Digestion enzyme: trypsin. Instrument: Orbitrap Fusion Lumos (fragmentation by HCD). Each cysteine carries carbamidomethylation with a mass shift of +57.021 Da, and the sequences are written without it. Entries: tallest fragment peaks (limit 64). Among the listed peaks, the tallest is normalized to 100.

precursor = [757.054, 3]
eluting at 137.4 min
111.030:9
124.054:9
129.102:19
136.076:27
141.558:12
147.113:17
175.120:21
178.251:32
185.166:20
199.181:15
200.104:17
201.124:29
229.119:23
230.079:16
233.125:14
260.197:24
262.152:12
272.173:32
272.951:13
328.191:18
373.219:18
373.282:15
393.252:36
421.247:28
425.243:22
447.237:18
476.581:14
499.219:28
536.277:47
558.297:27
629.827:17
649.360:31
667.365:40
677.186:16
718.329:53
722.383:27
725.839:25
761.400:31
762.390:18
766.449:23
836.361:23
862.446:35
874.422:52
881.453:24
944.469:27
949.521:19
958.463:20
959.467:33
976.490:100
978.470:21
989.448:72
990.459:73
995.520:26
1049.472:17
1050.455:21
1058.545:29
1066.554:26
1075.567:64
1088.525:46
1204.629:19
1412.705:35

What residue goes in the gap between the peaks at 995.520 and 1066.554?
The gap comes to 71.034. The residue that fits is alanine (A), residue mass 71.037.

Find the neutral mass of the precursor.
The expression (m/z − 1.00728) × 3 evaluates to 2268.140 Da.

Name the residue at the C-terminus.
K, that is, lysine.

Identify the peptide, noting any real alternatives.
1) EPLVDIVDNAQVNTNNCLLK (prob. 99%)

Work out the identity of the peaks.
147.11 y1 | 260.20 y2 | 373.28 y3 | 761.40 y6 | 862.45 y7 | 976.49 y8 | 1075.57 y9 | 667.37 b6 | 766.45 b7 | 881.45 b8 | 995.52 b9 | 1066.55 b10 | 129.10 y1-18 | 958.46 y8-18 | 959.47 y8-17 | 1058.55 y9-17 | 421.25 b4-18 | 536.28 b5-18 | 649.36 b6-18 | 978.47 b9-17 | 425.24 PLVD internal

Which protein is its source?
Protein arginine N-methyltransferase 1 (prmt-1, Q9U2X0), residues 211 to 230.

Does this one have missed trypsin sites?
No.